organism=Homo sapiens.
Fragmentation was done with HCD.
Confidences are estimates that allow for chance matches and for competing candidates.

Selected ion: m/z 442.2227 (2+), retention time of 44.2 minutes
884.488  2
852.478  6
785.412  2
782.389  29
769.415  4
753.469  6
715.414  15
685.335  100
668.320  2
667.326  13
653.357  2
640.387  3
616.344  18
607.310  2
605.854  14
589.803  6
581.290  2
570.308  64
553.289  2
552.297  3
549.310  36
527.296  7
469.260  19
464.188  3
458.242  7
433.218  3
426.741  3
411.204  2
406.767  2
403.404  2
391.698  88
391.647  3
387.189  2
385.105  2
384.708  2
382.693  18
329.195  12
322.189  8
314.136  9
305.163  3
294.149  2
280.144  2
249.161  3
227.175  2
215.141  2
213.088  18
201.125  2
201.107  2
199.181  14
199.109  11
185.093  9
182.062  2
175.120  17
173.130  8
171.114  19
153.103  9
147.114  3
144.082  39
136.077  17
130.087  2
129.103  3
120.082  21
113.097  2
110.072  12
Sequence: TPDTFFR (almost certain)
Modified residues: none; Formula: C41H58N10O12; Error: +8.2 ppm; Matched intensity: 61%; Bonds covered: 6 of 6; Precursor neutral mass: 882.431 Da; Stretches of unproven order: none
Fragment ions: 120.082 (F immonium), 171.114 (a2), 175.120 (y1), 185.093 (int PD-CO), 199.109 (b2), 213.088 (int PD), 305.163 (y2-NH3), 314.136 (b3), 322.189 (y2), 382.693 (y6-H2O++), 391.698 (y6++), 433.218 (parent-H2O++), 469.260 (y3), 552.297 (y4-H2O), 570.308 (y4), 667.326 (y5-H2O), 685.335 (y5), 782.389 (y6)